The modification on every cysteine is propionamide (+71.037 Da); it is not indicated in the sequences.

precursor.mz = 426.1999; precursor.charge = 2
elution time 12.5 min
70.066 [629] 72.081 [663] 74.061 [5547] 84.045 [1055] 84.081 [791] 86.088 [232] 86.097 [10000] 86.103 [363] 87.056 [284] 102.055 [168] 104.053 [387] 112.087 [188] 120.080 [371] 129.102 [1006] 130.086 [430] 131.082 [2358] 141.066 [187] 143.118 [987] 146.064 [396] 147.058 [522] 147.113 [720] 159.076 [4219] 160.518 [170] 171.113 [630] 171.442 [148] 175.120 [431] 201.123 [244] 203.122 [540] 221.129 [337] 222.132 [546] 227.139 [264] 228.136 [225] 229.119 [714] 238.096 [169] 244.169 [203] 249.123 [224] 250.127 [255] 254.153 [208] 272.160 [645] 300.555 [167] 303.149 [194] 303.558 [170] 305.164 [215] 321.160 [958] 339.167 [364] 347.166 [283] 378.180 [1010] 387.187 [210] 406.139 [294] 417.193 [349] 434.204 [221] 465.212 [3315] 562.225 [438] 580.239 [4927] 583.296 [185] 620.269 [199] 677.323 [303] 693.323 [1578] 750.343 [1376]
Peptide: TGLN(+0.98)SGCK
Reliability: confident, 99%
Modified residues: deamidation on N4
Elemental formula: C33H58N10O14S
Error: -0.3 ppm
Cleavages seen: 7 of 7
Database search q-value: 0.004
Source protein: Glutathione S-transferase 3, mitochondrial (MGST3, Q3T100)
Protein positions: 142-149
Measured neutral mass: 850.385 Da
Order not fixed by the main ion series: none
What each peak is:
ion	m/z
y1 +K	147.113
y2 +C	321.160
y3 +G	378.180
y4 +S	465.212
y5 +N(+0.98)	580.239
y6 +L	693.323
y6++	347.166
y7 +G	750.343
b2 +TG	159.076
b3 +L	272.160
b4 +N(+0.98)	387.187
y1-H2O	129.102
y1-NH3	130.086
y2-H2O	303.149
y5-H2O	562.225
b2-H2O	141.066
b3-H2O	254.153
a1	74.061
a2	131.082
a3	244.169
prec-H2O++	417.193
int(GL-CO)	143.118
int(GL)	171.113
int(LN(+0.98)-CO)	201.123
int(LN(+0.98))	229.119
Imm-K-NH3	84.081
Imm-L/I	86.097

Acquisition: The sample was taken from Bos taurus. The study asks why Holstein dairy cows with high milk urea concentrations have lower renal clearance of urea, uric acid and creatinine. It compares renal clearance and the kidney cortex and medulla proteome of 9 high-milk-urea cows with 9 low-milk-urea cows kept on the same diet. Conditions of this sample: strain: German Holstein; material: kidney cortex and medulla; medium: total mixed ration, 15% crude protein. Proteolysis: trypsin. MS/MS acquired on Q Exactive HF.